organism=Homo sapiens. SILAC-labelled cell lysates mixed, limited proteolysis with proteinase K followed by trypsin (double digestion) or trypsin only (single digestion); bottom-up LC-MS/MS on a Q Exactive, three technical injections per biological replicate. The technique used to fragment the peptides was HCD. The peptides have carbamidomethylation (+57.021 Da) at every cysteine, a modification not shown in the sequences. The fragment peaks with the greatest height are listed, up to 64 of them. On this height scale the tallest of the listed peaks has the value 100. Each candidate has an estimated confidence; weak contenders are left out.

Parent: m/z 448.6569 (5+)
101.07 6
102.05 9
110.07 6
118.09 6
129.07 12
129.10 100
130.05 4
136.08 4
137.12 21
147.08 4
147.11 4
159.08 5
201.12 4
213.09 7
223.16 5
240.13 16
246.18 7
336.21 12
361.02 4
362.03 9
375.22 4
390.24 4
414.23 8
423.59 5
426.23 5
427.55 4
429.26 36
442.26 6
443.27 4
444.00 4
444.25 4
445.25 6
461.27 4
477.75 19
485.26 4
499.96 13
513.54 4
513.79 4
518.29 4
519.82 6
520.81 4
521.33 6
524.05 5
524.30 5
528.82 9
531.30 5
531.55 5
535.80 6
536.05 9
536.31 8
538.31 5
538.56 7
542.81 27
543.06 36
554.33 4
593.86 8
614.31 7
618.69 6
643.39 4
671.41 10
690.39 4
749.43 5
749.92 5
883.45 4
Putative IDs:
1. AGEKVEKPDTKEKKPEAKKV, probability 0.99
Modified residues: none; Calculated mass: 2238.2583 Da; Intensity explained: 35%; Organism: Homo sapiens
Assignments:
101.07 6 a_2
102.05 9 Imm-E
110.07 6 n/a
118.09 6 y_1
129.07 12 b_2
129.10 100 n/a
130.05 4 n/a
136.08 4 n/a
137.12 21 n/a
147.08 4 n/a
147.11 4 n/a
159.08 5 n/a
201.12 4 n/a
213.09 7 n/a
223.16 5 y_4++
240.13 16 n/a
246.18 7 y_2
336.21 12 y_6++
361.02 4 n/a
362.03 9 n/a
375.22 4 n/a
390.24 4 n/a
414.23 8 GEKV internal
423.59 5 n/a
426.23 5 KPEA internal
427.55 4 n/a
429.26 36 y_11+++
442.26 6 n/a
443.27 4 n/a
444.00 4 n/a
444.25 4 n/a
445.25 6 parent-NH3^5
461.27 4 n/a
477.75 19 b_9++
485.26 4 b_5
499.96 13 y_13+++
513.54 4 n/a
513.79 4 n/a
518.29 4 n/a
519.82 6 y_9-H2O++
520.81 4 n/a
521.33 6 n/a
524.05 5 n/a
524.30 5 n/a
528.82 9 y_9++
531.30 5 n/a
531.55 5 n/a
535.80 6 n/a
536.05 9 n/a
536.31 8 n/a
538.31 5 n/a
538.56 7 n/a
542.81 27 n/a
543.06 36 n/a
554.33 4 PEAKK internal
593.86 8 n/a
614.31 7 b_6
618.69 6 y_16+++
643.39 4 y_11++
671.41 10 y_6
690.39 4 n/a
749.43 5 y_13++
749.92 5 y_13++ iso1
883.45 4 n/a